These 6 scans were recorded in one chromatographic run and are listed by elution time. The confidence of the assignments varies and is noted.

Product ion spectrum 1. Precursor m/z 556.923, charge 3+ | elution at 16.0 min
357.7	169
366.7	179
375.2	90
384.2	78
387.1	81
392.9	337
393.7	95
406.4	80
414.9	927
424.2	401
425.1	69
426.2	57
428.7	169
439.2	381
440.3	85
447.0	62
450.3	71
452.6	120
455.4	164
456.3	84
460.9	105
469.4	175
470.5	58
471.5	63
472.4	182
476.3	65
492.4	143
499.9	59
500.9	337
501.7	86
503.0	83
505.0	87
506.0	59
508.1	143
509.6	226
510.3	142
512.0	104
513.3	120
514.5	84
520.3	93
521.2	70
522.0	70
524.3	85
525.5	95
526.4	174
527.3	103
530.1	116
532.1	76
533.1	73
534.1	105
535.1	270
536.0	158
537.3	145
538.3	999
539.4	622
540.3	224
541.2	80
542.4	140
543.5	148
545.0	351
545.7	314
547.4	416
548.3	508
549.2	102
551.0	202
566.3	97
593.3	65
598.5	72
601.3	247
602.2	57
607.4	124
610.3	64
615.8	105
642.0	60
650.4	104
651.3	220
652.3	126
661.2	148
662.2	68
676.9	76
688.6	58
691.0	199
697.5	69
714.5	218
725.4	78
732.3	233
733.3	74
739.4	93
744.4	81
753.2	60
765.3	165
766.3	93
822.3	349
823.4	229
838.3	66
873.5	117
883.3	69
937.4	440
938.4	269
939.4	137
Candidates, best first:
* C[Carbamidomethyl]QKEDAN[Deamidated]GNIVYEK: very likely
Fragment matches: 366.7 b6++, 424.2 b7++, 439.2 y3, 440.3 y3 isotope, 452.6 b8++, 469.4 y8++, 505.0 y9++, 538.3 y4, 566.3 b10++, 615.8 b11++, 651.3 y5, 661.2 b5, 662.2 b5 isotope, 691.0 y12++, 697.5 b12++, 732.3 b6, 733.3 b6 isotope, 765.3 y6, 766.3 y6 isotope, 822.3 y7, 823.4 y7 isotope, 937.4 y8, 938.4 y8 isotope

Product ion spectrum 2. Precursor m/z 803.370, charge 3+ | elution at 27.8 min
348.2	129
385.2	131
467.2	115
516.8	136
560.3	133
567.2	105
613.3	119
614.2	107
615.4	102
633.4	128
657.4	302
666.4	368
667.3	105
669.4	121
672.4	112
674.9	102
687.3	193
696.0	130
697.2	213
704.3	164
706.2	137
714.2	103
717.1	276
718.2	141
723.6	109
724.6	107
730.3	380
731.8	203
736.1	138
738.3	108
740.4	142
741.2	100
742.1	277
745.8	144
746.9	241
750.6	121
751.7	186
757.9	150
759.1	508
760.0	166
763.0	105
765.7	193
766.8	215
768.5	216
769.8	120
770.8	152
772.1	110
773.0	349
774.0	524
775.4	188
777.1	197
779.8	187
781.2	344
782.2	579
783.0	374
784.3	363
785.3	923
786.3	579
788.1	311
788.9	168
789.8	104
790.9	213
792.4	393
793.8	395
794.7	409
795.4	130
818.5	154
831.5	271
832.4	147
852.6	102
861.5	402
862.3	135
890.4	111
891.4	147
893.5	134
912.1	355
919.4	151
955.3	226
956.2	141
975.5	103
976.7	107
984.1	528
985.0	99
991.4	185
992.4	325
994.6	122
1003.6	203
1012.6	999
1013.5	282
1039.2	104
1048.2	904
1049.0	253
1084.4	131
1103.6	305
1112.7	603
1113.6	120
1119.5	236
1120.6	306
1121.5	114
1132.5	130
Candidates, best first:
* ALEAGGSTSAMTPDSPPTPT[Phospho]QRR: long shot
* ALEAGGSTSAMTPDSPPT[Phospho]PTQRR: long shot
* ALEAGGSTSAMTPDS[Phospho]PPTPTQRR: long shot
Same sequence; the site is what is uncertain.
Fragment matches under the best match: 385.2 b4, 666.4 y11++, 687.3 b8, 717.1 y12++, 740.4 y6-H3PO4, 770.8 parent-H3PO4+++, 782.2 y13++, 861.5 y15++, 912.1 y16++, 984.1 y18++, 1012.6 y19++, 1048.2 y20++, 1112.7 y21++, 1119.5 y9

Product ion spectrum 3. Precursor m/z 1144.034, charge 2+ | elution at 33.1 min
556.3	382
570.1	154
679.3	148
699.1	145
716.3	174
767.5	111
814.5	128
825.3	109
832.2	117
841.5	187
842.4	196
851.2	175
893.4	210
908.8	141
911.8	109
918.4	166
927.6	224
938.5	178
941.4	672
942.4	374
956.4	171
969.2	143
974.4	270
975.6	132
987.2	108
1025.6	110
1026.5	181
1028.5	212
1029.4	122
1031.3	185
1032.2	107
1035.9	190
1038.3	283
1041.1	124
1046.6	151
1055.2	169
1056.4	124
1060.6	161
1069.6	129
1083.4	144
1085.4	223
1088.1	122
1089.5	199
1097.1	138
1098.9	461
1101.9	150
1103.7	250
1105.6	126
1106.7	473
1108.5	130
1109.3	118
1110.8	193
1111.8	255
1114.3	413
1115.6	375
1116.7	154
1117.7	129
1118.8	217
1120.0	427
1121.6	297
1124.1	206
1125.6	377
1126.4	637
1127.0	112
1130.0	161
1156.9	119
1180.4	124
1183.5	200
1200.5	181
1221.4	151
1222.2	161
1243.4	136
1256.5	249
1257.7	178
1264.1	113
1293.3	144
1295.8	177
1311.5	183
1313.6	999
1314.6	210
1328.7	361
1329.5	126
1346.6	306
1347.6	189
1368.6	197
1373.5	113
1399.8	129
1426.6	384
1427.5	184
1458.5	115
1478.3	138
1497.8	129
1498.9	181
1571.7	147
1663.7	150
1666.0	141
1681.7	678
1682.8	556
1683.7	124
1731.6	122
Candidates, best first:
* SSSSGAEPSALGGGGGSPGAC[Carbamidomethyl]PALGAK: very likely
Fragment matches: 556.3 y6, 716.3 y7, 841.5 y20++, 941.4 y10, 942.4 y10 isotope, 956.4 b11-H2O, 974.4 b11, 1028.5 y11, 1029.4 y11 isotope, 1031.3 b12, 1032.2 b12 isotope, 1085.4 y12, 1256.5 y15, 1257.7 y15 isotope, 1313.6 y16, 1314.6 y16 isotope, 1346.6 b17, 1347.6 b17 isotope, 1426.6 y17, 1427.5 y17 isotope, 1497.8 y18, 1571.7 b20, 1663.7 y20-H2O, 1681.7 y20, 1682.8 y20 isotope, 1731.6 b21

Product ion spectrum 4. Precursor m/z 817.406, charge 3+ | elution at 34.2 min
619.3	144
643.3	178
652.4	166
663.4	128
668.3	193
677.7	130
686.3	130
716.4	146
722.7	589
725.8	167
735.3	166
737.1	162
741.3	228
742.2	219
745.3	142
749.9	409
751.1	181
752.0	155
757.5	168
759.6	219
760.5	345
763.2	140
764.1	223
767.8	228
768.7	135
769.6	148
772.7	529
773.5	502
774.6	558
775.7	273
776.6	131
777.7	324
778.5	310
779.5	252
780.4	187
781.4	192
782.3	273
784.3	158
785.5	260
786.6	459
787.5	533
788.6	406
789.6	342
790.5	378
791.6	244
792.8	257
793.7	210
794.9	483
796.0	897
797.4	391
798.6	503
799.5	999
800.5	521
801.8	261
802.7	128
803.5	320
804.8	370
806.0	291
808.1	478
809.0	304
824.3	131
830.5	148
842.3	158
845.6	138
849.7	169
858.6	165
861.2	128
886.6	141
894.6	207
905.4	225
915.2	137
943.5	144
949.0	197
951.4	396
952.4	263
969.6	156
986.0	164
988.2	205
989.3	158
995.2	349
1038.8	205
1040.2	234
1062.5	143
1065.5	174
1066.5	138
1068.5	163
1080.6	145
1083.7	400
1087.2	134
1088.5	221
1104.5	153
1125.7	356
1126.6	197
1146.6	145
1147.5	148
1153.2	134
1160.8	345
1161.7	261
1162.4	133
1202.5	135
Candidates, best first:
* KANFSLEDIQHSKGPEPYSSSK isolated at M+1: near certain
Fragment matches: 652.4 y12++, 668.3 y6, 716.4 y13++, 749.9 b13++, 774.6 y21+++, 790.5 b7, 791.6 b7 isotope, 797.4 y7, 830.5 y15++, 894.6 y8, 905.4 b8, 951.4 y9, 952.4 y9 isotope, 995.2 y18++, 1068.5 y19++, 1125.7 y20++, 1146.6 b10

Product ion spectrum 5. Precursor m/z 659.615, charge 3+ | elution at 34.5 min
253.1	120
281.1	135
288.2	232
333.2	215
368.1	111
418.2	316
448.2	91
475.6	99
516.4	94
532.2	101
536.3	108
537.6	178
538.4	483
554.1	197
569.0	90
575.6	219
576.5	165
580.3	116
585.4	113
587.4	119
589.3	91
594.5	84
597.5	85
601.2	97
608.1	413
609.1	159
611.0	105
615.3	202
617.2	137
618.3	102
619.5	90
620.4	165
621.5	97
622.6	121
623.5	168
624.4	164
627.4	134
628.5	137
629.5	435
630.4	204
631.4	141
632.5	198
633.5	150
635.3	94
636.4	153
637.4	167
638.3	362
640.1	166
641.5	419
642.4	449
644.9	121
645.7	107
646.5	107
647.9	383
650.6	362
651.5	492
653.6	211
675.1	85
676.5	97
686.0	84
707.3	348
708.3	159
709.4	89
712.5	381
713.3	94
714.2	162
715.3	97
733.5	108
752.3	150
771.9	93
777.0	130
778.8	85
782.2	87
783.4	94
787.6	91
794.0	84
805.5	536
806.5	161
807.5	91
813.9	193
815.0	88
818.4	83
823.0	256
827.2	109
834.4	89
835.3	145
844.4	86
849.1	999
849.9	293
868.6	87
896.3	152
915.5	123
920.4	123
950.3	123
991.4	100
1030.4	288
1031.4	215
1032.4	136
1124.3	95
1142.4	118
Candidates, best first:
* C[Pyro-carbamidomethyl]HSGEC[Carbamidomethyl]ISLDKVC[Carbamidomethyl]DSAR: likely
Fragment matches: 253.1 a2, 281.1 b2, 333.2 y3, 368.1 b3, 448.2 y4, 532.2 y9++, 554.1 b5, 608.1 y5, 609.1 y5 isotope, 632.5 y11++, 707.3 y6, 708.3 y6 isotope, 712.5 y12++, 714.2 b6, 715.3 b6 isotope, 777.0 y13++, 805.5 y14++, 823.0 b14++, 827.2 b7, 835.3 y7, 849.1 y15++, 950.3 y8, 1142.4 b10

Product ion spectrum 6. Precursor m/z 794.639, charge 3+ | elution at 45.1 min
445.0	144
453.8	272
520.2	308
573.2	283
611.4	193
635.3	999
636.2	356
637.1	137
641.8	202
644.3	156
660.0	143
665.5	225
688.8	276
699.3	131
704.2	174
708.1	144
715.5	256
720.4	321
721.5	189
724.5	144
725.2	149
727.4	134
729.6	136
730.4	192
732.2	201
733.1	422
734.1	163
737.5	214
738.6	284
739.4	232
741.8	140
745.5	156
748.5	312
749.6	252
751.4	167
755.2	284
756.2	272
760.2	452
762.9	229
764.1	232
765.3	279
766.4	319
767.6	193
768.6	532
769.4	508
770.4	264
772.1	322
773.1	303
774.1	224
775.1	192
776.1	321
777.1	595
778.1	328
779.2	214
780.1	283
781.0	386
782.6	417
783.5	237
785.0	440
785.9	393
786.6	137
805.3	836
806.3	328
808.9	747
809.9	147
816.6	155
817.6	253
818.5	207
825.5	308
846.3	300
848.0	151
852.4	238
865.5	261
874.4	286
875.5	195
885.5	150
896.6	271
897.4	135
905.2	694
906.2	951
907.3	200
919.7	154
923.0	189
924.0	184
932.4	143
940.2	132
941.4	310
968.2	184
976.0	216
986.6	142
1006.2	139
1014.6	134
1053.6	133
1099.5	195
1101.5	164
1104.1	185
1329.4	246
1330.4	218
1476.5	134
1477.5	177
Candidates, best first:
* C[Pyro-carbamidomethyl]EDGQC[Carbamidomethyl]IC[Carbamidomethyl]HEGFTGLDC[Carbamidomethyl]GQR: likely
Fragment matches: 520.2 y4, 573.2 b5, 635.3 y5, 636.2 y5 isotope, 665.5 b11++, 688.8 y12++, 733.1 b6, 734.1 b6 isotope, 748.5 y6, 768.6 y13++, 805.3 y7, 806.3 y7 isotope, 808.9 b14-H2O++, 825.5 y14++, 846.3 b7, 874.4 b15++, 905.2 y15++, 923.0 b16-H2O++, 1006.2 b8, 1053.6 y9, 1329.4 b11, 1330.4 b11 isotope, 1476.5 b12

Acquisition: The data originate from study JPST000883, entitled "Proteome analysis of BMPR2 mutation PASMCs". The sample material stems from Mus musculus. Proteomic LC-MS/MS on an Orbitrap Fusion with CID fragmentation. The sample: material: pulmonary artery smooth muscle cells; genotype: BMPR2 mutant, PERK conditional knockout; treatment: hypoxia. Proteins were digested with trypsin. Analysis was carried out on Orbitrap Fusion ETD. Low-resolution MS/MS; allow 0.5 m/z on fragment masses.